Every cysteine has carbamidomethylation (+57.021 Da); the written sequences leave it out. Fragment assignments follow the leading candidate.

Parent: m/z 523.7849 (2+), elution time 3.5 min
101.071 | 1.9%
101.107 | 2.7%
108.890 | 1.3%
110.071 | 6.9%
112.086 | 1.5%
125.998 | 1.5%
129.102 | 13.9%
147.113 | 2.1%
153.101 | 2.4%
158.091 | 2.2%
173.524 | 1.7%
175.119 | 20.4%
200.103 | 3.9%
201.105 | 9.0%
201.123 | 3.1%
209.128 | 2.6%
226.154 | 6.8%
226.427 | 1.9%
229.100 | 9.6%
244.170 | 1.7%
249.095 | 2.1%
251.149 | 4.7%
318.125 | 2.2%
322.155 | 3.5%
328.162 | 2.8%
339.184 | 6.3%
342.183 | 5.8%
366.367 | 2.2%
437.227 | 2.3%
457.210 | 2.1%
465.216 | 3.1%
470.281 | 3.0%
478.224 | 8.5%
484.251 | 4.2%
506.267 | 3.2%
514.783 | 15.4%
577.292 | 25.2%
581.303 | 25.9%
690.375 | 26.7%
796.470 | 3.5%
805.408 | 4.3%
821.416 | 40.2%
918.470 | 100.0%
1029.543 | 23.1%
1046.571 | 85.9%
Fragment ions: 175.119 y1 +R; 478.224 y4 +TSD; 577.292 y5 +V; 690.375 y6 +I; 821.416 y7 +M; 918.470 y8 +P; 226.154 b2 +KP; 470.281 b4 +MI; 158.091 y1-NH3; 209.128 b2-NH3; 339.184 b3-H2O; 101.107 a1; 514.783 precursor-H2O^2+; 201.105 internal-PM-CO; 201.123 internal-VT; 229.100 internal-PM; 342.183 internal-PMI; 112.086 immonium R-NH3
Leading candidate: KPMIVTSDR, probability 0.99
PTMs: none
Molecular formula: C44H79N13O14S
Calculated mass: 1045.5590 Da
Precursor error: -3.6 ppm
Explained intensity: 57%
Cleavages seen: 6 of 8
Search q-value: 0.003
Observed mass: 1045.555 Da

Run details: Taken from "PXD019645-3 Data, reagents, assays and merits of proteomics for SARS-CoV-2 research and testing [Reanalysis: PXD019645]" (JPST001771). Sample details: material: cells. Proteins were proteolysed with trypsin. The instrument was Orbitrap Fusion Lumos.